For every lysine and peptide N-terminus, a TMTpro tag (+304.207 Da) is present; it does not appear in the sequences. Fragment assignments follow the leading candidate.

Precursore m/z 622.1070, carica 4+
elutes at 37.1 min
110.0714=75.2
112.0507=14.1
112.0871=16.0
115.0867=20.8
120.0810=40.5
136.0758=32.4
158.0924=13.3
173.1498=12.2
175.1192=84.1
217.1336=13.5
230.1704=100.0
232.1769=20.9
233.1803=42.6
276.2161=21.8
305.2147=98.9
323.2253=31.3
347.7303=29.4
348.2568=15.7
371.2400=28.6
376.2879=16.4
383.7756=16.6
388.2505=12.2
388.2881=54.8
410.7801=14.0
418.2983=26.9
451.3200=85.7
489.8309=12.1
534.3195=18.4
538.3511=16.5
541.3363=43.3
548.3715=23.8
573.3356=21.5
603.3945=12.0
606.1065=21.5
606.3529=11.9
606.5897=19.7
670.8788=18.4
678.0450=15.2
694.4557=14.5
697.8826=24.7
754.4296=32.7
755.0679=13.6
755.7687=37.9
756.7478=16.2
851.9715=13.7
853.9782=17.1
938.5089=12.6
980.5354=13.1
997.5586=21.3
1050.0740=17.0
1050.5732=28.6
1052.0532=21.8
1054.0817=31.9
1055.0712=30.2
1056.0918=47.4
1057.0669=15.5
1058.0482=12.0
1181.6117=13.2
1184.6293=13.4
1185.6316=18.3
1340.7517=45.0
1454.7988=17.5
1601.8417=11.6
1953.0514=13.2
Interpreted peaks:
* 112.0871 = immonium R-NH3
* 120.0810 = immonium F
* 305.2147 = cleaved tag
* 347.7303 = y3++
* 451.3200 = y1
* 538.3511 = y2
* 573.3356 = b4++
* 606.1065 = precursor-CH4SO++++
* 606.3529 = precursor-CH4SO++++ 13C
* 670.8788 = y9++
* 694.4557 = y3
* 980.5354 = y6-NH3
* 997.5586 = y6
* 1340.7517 = y9
* 1454.7988 = y10
What it could be:
1. M[+15.9949]KFNPFVTSDRSK (high)
Calculated mass: 2484.3981 Da
Matched intensity: 27%
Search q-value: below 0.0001
Observed mass: 2484.399 Da
Residues the ladder does not order: M1-F3, P5-V7, T8-D10

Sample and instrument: Sampled organism(s): Homo sapiens. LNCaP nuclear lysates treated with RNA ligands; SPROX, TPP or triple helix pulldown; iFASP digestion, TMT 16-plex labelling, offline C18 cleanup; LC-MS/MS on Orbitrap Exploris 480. Sample conditions: strain: LNCaP; material: nuclear lysate. Digested with trypsin. Acquired on Orbitrap Exploris 480 with HCD.